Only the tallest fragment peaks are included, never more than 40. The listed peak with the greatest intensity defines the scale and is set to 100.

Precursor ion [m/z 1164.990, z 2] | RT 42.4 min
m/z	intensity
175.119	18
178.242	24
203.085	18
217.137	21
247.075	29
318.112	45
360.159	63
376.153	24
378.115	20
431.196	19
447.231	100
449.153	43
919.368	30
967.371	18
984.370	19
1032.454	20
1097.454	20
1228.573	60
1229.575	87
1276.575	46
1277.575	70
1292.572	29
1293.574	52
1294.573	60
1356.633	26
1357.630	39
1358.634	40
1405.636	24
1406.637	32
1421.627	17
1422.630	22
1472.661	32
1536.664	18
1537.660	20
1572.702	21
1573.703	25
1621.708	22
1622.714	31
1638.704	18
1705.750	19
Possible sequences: {"IMDMAMTNGAPVIC(+57.02)M(+15.99)N(+0.98)DSGGAR": "tentative, 40%", "none of these": "tentative, 60%"}
Annotation: 175.12 [y1 +R]; 447.23 [y5]; 984.37 [y9]; 1097.45 [y10 +I]; 1293.57 [y12 +PV]; 1421.63 [y14 +GA]; 360.16 [b3 +IMD]; 1229.58 [y12-CH4SO]; 1357.63 [y14-CH4SO]; 217.14 [a2]; 318.11 [internal-DMA]; 378.12 [internal-MDM]; 449.15 [internal-MDMA]; 1294.57 [y12 iso1]; 1358.63 [y14-CH4SO iso1]; 1422.63 [y14 iso1]

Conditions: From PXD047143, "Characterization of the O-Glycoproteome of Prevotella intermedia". Sample species: Prevotella intermedia ATCC 25611 = DSM 20706. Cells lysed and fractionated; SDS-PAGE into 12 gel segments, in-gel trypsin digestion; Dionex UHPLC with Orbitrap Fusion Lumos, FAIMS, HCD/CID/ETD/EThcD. Conditions of this sample: strain: ATCC 25611. The digesting enzyme was trypsin. Spectra were recorded on Orbitrap Fusion Lumos using HCD fragmentation.